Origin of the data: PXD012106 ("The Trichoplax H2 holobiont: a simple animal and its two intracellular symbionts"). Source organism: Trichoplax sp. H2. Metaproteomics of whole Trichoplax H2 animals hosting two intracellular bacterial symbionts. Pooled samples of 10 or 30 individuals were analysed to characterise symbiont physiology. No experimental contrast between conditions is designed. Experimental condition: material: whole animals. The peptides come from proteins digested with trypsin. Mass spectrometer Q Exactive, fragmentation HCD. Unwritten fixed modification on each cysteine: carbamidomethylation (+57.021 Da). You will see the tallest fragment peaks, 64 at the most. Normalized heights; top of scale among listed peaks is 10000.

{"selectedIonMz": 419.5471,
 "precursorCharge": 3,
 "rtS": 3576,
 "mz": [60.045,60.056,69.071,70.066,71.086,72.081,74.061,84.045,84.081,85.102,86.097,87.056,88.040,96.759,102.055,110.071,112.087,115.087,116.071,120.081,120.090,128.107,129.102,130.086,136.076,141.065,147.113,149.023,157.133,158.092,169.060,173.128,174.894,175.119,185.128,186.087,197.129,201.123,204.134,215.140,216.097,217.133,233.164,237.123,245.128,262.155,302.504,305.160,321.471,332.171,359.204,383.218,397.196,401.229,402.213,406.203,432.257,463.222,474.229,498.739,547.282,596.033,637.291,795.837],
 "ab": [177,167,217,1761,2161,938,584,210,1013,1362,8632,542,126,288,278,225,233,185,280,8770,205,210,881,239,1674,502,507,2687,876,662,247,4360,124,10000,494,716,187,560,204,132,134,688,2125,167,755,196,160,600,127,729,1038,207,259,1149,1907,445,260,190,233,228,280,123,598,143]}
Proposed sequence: FIANTYDKER (prob. 0.95)
Modifications: none | Molecular formula: C56H85N15O18 | Calculated monoisotopic mass: 1255.6197 Da | Precursor mass error: -0.2 ppm | Matched intensity: 58% | Bond coverage: 6 of 9 | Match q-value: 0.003 | Source protein: BRO1 domain-containing protein (TRIADDRAFT_38299, B3S8N5) | Protein positions: 25-34 | Precursor neutral mass: 1255.619 Da | Stretches of unproven order: F1-I2, Y6-D7, K8-E9
Peak assignments:
  74.061 T immonium
  84.045 E-H2O immonium
  84.081 K-NH3 immonium
  86.097 L/I immonium
  87.056 N immonium
  88.040 D immonium
  102.055 E immonium
  112.087 R-NH3 immonium
  120.081 F immonium
  136.076 Y immonium
  157.133 internal IA-CO
  158.092 y1-NH3
  175.119 y1
  185.128 internal IA
  186.087 internal AN
  216.097 internal NT
  233.164 a2
  397.196 y6-H2O^2+
  406.203 y6^2+
  432.257 y3
  463.222 y7^2+
  498.739 y8^2+
  547.282 b5